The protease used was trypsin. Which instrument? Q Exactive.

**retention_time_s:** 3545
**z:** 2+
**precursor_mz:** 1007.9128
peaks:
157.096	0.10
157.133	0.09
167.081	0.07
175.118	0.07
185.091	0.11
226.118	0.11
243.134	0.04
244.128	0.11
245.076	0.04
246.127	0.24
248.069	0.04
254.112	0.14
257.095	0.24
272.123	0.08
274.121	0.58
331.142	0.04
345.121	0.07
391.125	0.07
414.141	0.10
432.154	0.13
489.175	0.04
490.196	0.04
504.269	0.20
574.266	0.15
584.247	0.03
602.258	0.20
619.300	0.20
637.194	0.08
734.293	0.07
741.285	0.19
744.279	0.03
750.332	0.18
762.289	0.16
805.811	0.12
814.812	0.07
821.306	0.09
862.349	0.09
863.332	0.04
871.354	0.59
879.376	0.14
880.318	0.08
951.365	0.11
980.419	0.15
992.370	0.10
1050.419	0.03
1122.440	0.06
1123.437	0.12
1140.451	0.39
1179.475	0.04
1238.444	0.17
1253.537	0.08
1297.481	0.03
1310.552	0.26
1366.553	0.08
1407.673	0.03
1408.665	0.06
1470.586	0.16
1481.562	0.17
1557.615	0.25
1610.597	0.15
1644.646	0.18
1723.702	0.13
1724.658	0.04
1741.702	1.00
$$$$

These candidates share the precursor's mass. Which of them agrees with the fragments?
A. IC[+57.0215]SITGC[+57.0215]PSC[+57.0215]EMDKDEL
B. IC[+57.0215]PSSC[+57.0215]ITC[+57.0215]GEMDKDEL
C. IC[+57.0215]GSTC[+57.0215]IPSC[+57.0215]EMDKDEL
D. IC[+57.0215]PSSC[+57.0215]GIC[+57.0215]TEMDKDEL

D

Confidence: 0.99
Fragment matches:
1741.702	y(15)
871.354	y(15)^2
274.121	b(2)
1140.451	y(9)
1310.552	y(11)
1557.615	y(13)
246.127	a(2)
504.269	y(4)
602.258	y(5)-NH3
750.332	y(6)
1644.646	y(14)
1470.586	y(12)
762.289	b(7)
980.419	y(8)
254.112	internal PSS-H2O
879.376	y(7)
1723.702	y(15)-H2O
432.154	internal C[+57.0215]PSS
1123.437	y(9)-NH3
244.128	internal DK
185.091	internal PS
951.365	y(16)^2
157.096	internal PS-CO
862.349	y(7)-NH3
272.123	internal PSS
1253.537	y(10)
167.081	internal PS-H2O
734.293	a(7)
345.121	internal C[+57.0215]PS
391.125	internal C[+57.0215]TE
1122.440	y(9)-H2O
243.134	y(2)-H2O
248.069	internal SC[+57.0215]
331.142	internal C[+57.0215]GI
489.175	internal PSSC[+57.0215]G
490.196	internal MDKD
245.076	internal DE
1724.658	y(15)-NH3
744.279	b(7)-H2O